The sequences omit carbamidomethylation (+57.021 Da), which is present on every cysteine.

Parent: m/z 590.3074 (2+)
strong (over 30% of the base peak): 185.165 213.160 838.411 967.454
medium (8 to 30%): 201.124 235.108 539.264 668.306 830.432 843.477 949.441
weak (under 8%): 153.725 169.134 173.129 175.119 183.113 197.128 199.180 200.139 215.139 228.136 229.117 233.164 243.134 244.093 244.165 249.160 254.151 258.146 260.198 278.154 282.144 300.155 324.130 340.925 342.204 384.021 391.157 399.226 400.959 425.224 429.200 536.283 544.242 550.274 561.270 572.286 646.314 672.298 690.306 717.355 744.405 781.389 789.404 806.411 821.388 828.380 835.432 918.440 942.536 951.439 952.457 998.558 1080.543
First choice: VIEGIENFMK 99%
Precursor error: -0.3 ppm
Backbone bonds with an ion: 8 of 9
Protein match: Putative dihydroorotate dehydrogenase A (fumarate) (pyrD, O66461)
Organism: Aquifex aeolicus
Neutral mass: 1178.600 Da
Order not shown by the fragments: M9-K10
Annotation: 185.165 -> a2 | 213.160 -> b2 | 215.139 -> int(IE-CO) | 243.134 -> int(IE) | 244.093 -> int(EN) | 278.154 -> y2 | 282.144 -> int(IEG-H2O) | 300.155 -> int(IEG) | 342.204 -> b3 | 399.226 -> b4 | 425.224 -> y3 | 429.200 -> int(EGIE) | 539.264 -> y4 | 668.306 -> y5 | 781.389 -> y6 | 821.388 -> y7-NH3 | 838.411 -> y7 | 949.441 -> y8-H2O | 967.454 -> y8 | 1080.543 -> y9

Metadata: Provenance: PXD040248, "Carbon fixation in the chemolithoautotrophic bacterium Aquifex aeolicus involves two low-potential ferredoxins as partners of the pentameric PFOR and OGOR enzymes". The specimen is from Aquifex aeolicus. Sample details: strain: VF5; material: cells; medium: SME mineral medium with thiosulfate under H2/CO2; time: late exponential phase; extract: total protein extract (5% SDS), S-Trap digestion. The protease used was trypsin. Recorded with HCD fragmentation (instrument: Q Exactive).